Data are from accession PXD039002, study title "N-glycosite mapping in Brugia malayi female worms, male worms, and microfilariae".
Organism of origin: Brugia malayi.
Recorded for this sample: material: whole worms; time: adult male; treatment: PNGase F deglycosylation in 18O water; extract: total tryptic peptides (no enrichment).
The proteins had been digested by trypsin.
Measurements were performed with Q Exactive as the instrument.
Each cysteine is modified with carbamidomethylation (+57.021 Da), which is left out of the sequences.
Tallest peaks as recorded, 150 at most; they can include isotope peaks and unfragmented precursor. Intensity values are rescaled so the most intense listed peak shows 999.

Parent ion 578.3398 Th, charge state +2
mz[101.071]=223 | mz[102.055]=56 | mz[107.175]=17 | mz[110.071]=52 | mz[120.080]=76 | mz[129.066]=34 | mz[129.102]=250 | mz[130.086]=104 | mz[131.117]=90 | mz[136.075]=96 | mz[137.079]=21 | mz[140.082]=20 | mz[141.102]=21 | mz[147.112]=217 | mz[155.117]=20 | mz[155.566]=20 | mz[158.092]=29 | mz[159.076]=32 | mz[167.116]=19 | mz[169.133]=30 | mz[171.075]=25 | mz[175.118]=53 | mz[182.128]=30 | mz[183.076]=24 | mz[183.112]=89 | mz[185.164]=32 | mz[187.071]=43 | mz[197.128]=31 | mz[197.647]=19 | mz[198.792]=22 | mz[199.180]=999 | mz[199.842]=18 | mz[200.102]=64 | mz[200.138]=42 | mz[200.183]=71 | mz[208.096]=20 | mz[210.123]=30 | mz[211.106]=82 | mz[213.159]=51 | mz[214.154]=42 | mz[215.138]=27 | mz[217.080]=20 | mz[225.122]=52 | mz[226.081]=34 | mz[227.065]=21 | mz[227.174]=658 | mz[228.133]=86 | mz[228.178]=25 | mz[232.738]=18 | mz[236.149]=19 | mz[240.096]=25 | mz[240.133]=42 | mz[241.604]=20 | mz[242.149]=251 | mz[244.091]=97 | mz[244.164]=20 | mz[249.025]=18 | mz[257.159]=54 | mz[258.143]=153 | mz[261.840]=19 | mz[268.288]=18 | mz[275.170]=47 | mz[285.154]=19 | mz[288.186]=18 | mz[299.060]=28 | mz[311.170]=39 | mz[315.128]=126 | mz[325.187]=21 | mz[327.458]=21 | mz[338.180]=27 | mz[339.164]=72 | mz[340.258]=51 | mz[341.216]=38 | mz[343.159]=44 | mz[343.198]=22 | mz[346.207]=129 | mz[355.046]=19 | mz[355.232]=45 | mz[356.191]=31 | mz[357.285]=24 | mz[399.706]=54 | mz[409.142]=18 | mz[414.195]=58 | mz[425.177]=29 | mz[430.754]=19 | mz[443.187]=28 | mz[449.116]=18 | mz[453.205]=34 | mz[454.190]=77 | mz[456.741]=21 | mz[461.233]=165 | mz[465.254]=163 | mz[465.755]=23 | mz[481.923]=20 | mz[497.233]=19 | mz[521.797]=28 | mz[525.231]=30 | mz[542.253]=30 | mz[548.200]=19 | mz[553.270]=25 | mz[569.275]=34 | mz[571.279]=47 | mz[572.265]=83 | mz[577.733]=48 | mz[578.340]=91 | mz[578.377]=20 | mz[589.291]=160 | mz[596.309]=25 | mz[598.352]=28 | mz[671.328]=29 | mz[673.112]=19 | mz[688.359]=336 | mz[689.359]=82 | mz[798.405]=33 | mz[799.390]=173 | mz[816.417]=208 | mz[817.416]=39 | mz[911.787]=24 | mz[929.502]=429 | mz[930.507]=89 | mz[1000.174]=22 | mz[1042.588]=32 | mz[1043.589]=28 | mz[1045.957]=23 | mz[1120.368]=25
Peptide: ILLQVQDAQK
Reliability: very high, 99%
Modifications: none
Molecular formula: C51H90N14O16
Theoretical neutral mass: 1154.6659 Da
Explained intensity: 72%
Bonds covered: 9 of 9
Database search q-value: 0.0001
Protein: ADP/ATP translocase (Bm6046, A0A0H5S8N9)
Fragment assignments:
* 147.112 = y1+
* 275.170 = y2+
* 346.207 = y3+
* 461.233 = y4+
* 589.291 = y5+
* 688.359 = y6+
* 816.417 = y7+
* 929.502 = y8+
* 465.254 = y8++
* 1042.588 = y9+
* 521.797 = y9++
* 227.174 = b2+
* 340.258 = b3+
* 129.102 = y1-H2O+
* 130.086 = y1-NH3+
* 257.159 = y2-H2O+
* 258.143 = y2-NH3+
* 571.279 = y5-H2O+
* 572.265 = y5-NH3+
* 671.328 = y6-NH3+
* 798.405 = y7-H2O+
* 799.390 = y7-NH3+
* 399.706 = y7-H2O++
* 456.741 = y8-NH3++
* 199.180 = a2+
* 578.340 = precursor++
* 159.076 = internal-DA-CO
* 187.071 = internal-DA
* 200.102 = internal-AQ
* 200.138 = internal-QV-CO
* 214.154 = internal-LQ-CO
* 228.133 = internal-QV
* 242.149 = internal-LQ
* 244.091 = internal-QD
* 315.128 = internal-QDA
* 341.216 = internal-LQV
* 343.159 = internal-VQD
* 355.232 = internal-LLQ
* 356.191 = internal-QVQ
* 414.195 = internal-VQDA
* 443.187 = internal-QDAQ
* 101.071 = immonium Q
* 228.178 = b2+ iso1
* 465.755 = y8++ iso1
* 689.359 = y6+ iso1
* 817.416 = y7+ iso1
* 930.507 = y8+ iso1
* 1043.589 = y9+ iso1